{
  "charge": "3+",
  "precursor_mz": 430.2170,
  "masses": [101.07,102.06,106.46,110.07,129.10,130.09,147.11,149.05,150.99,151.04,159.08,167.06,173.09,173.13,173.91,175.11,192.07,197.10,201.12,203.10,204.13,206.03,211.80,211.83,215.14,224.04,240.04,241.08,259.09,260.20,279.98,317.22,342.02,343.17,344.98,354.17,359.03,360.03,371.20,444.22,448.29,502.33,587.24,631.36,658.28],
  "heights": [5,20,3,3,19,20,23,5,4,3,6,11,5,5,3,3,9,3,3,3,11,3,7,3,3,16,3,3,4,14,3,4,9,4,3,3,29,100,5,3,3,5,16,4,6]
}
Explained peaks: 147.11 y1; 260.20 y2; 502.33 y4; 631.36 y5; 343.17 b3; 587.24 b5; 658.28 b6; 129.10 y1-H2O; 130.09 y1-NH3; 197.10 b2-NH3; 102.06 imm E
Potential peptides:
1. GREEDAEEIIK (prob. 99%)
Molecular formula: C53H89N15O22; Calculated monoisotopic mass: 1287.6307 Da; Intensity explained: 32%; Cleavages seen: 6 of 10; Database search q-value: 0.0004; Protein: Surfactin synthase subunit 2 (srfAB, Q04747); Protein's organism: Bacillus subtilis; Observed mass: 1287.629 Da

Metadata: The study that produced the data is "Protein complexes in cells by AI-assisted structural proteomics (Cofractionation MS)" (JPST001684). The origin of the sample is Bacillus subtilis subsp. subtilis str. 168. Proteolysis was carried out with trypsin. For these measurements the instrument was Q Exactive.